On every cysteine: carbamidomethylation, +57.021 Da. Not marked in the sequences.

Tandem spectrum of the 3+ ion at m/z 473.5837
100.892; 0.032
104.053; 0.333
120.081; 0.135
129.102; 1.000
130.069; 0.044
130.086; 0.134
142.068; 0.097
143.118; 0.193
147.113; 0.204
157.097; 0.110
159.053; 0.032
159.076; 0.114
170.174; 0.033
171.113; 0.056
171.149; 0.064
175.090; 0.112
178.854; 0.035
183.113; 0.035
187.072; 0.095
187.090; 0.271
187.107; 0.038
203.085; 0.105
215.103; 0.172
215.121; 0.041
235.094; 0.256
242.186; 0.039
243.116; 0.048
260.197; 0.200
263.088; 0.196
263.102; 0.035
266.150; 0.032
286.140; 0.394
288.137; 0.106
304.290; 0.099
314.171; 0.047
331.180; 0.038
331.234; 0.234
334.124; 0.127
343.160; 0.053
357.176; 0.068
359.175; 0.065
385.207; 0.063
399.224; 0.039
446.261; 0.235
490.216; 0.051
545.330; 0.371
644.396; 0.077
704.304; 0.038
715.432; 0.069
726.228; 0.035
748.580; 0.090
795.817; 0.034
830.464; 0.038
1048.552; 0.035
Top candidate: GVMMAVDAVVDALK
Confidence: 99%
Other candidates: none
Formula: C61H107N15O19S2 | Matched intensity: 80% | Bonds covered: 11 of 13 | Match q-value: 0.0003 | Observed mass: 1417.729 Da | Order taken from the database: G1-V2, M4-A5
Identified fragments:
100.892; 0.032 (?)
104.053; 0.333 (immonium M)
120.081; 0.135 (?)
129.102; 1.000 (a2)
130.069; 0.044 (?)
130.086; 0.134 (y1-17)
142.068; 0.097 (?)
143.118; 0.193 (int. AV-28)
147.113; 0.204 (y1)
157.097; 0.110 (b2)
159.053; 0.032 (?)
159.076; 0.114 (int. DA-28)
170.174; 0.033 (?)
171.113; 0.056 (int. AV)
171.149; 0.064 (?)
175.090; 0.112 (int. MA-28)
178.854; 0.035 (?)
183.113; 0.035 (?)
187.072; 0.095 (int. DA)
187.090; 0.271 (?)
187.107; 0.038 (int. VD-28)
203.085; 0.105 (int. MA)
215.103; 0.172 (int. VD)
215.121; 0.041 (y4-17^2)
235.094; 0.256 (int. MM-28)
242.186; 0.039 (y2-18)
243.116; 0.048 (?)
260.197; 0.200 (y2)
263.088; 0.196 (int. MM)
263.102; 0.035 (?)
266.150; 0.032 (?)
286.140; 0.394 (int. AVD)
288.137; 0.106 (b3)
304.290; 0.099 (?)
314.171; 0.047 (int. VVD)
331.180; 0.038 (?)
331.234; 0.234 (y3)
334.124; 0.127 (int. MMA)
343.160; 0.053 (?)
357.176; 0.068 (int. AVDA)
359.175; 0.065 (?)
385.207; 0.063 (int. VDAV)
399.224; 0.039 (int. VDAL)
446.261; 0.235 (y4)
490.216; 0.051 (b5)
545.330; 0.371 (y5)
644.396; 0.077 (y6)
704.304; 0.038 (b7)
715.432; 0.069 (y7)
726.228; 0.035 (?)
748.580; 0.090 (?)
795.817; 0.034 (?)
830.464; 0.038 (y8)
1048.552; 0.035 (?)

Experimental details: Sample source (organism): Macrostomum lignano. The peptides come from proteins digested with trypsin. How were the spectra acquired? On Q Exactive, using HCD.